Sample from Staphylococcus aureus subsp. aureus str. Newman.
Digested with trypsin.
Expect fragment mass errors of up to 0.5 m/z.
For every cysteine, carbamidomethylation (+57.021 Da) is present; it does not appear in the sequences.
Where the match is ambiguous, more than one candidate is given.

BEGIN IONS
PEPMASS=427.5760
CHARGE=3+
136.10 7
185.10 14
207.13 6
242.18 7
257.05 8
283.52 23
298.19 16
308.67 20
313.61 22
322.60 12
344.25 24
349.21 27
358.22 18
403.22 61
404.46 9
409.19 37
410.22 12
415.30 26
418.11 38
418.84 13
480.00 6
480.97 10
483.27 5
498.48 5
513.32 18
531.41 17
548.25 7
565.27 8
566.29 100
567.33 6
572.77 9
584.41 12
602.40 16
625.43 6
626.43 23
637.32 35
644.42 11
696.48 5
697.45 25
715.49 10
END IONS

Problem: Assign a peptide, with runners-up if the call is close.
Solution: K[+8.0142]R[+10.0083]VEIAYSMR[+10.0083] (prob. 99%)

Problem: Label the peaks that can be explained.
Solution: 136.10 imm(Y), 185.10 y1, 298.19 y2-H2O, 322.60 b5^2+ or b8^3+, 349.21 b6-H2O^2+, 358.22 b6^2+, 403.22 y3, 483.27 b8^2+, 513.32 b4-H2O, 531.41 b4, 548.25 y4-H2O, 566.29 y4, 567.33 y4 M+1, 572.77 y9^2+, 626.43 b5-H2O, 637.32 y5, 644.42 b5, 697.45 b6-H2O, 715.49 b6

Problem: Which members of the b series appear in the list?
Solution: b4, b5, b6 and b8.

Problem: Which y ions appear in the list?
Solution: y1, y3, y4, y5 and y9.

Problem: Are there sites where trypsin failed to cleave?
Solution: None.